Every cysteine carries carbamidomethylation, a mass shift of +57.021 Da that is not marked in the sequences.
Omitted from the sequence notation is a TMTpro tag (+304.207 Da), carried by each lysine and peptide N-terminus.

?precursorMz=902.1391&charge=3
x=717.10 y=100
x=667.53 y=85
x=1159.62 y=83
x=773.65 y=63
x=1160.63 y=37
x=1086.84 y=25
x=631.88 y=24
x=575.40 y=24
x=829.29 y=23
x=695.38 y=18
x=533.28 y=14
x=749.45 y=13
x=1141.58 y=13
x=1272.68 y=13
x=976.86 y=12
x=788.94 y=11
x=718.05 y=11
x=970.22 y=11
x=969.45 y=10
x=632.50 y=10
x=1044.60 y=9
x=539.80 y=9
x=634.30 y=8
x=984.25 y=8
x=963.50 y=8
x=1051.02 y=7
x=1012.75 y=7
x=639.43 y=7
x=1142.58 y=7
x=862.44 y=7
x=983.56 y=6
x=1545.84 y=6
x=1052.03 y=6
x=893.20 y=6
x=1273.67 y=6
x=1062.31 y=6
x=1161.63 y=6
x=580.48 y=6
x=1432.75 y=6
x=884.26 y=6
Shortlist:
  N[Deamidated]SGMPSGAAAIAVLPVTLDTPM[Oxidation]NR: 0.75
  N[Deamidated]SGMPSGAAAIAVLPVTLDTP[Oxidation]MNR: 0.10
Localization is not certain.
Source protein: Dihydropteridine reductase (Qdpr, P11348); Location: 165-188; Organism: Rattus norvegicus
Annotation for the leading candidate: 533.28 = y4, 539.80 = b9++, 575.40 = b10++, 580.48 = y10++, 631.88 = b11++, 634.30 = y5, 667.53 = b12++, 695.38 = b4, 717.10 = b13++, 749.45 = y6, 773.65 = b14++, 963.50 = y8, 1044.60 = y9-H2O, 1062.31 = y21-H2O++, 1086.84 = b20++, 1141.58 = y10-H2O, 1159.62 = y10, 1160.63 = y10 isotope, 1272.68 = y11, 1273.67 = y11 isotope, 1432.75 = b13, 1545.84 = b14

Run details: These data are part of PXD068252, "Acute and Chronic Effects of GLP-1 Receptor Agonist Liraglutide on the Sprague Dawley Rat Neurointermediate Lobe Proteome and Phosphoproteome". Biological source: Rattus norvegicus. Sample conditions: material: neurointermediate lobe of pituitary; strain: Sprague Dawley; fraction: 12. Proteins were subjected to digestion with trypsin. Acquired on Orbitrap Fusion Lumos with CID. Low-resolution MS/MS; allow 0.5 m/z on fragment masses.